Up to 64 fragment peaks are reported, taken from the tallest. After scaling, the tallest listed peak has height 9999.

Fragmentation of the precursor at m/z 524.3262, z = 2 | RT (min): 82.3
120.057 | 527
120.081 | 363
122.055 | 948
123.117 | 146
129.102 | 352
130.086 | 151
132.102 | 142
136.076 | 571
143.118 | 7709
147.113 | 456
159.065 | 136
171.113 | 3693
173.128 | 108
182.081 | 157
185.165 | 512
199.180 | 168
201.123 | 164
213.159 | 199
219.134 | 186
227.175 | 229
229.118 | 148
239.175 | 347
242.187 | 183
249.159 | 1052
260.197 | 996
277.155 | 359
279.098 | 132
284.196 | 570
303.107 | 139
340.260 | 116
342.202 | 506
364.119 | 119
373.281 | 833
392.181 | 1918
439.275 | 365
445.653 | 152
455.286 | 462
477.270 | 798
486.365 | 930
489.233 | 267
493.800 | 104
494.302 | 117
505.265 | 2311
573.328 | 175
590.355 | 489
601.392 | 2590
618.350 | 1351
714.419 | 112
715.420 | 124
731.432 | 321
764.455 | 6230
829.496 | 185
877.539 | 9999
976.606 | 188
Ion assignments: {"y1": 147.113, "y2": 260.197, "y3": 373.281, "y4": 486.365, "y5": 601.392, "y6": 764.455, "y7": 877.539, "y7^2": 439.275, "y8": 976.606, "b2": 171.113, "b3": 284.196, "y1-H2O": 129.102, "y1-NH3": 130.086, "y2-H2O": 242.187, "a2": 143.118, "internal-VL-CO": 185.165, "internal-II-CO": 199.180, "internal-DI-CO": 201.123, "internal-VL": 213.159, "internal-II": 227.175, "internal-DI": 229.118, "internal-LY-CO": 249.159, "internal-LY": 277.155, "internal-YD": 279.098, "internal-IIL": 340.260, "internal-DII": 342.202, "internal-LYD": 392.181, "internal-DIIL": 455.286, "internal-LYDI": 505.265, "imm. Y": 136.076}
Assignment: AVLYDIILK [99%]
Formula: C51H86N10O13; Monoisotopic mass: 1046.6376 Da; Mass error: +0.3 ppm; Backbone bonds with an ion: 8 of 8; Organism: Homo sapiens; Measured neutral mass: 1046.638 Da; Order not fixed by the main ion series: none

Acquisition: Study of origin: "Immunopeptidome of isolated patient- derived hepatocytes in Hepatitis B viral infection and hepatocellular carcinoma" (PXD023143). Taxon: Homo sapiens. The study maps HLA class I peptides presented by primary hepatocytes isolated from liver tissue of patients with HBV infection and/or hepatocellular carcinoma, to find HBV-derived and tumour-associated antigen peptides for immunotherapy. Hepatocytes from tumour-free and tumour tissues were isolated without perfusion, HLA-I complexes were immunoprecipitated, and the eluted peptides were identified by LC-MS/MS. Sample conditions: extract: HLA-I bound peptides (immunoprecipitation). The workflow contained no protease digestion step. Fragment spectra were generated by HCD and measured on Orbitrap Fusion Lumos.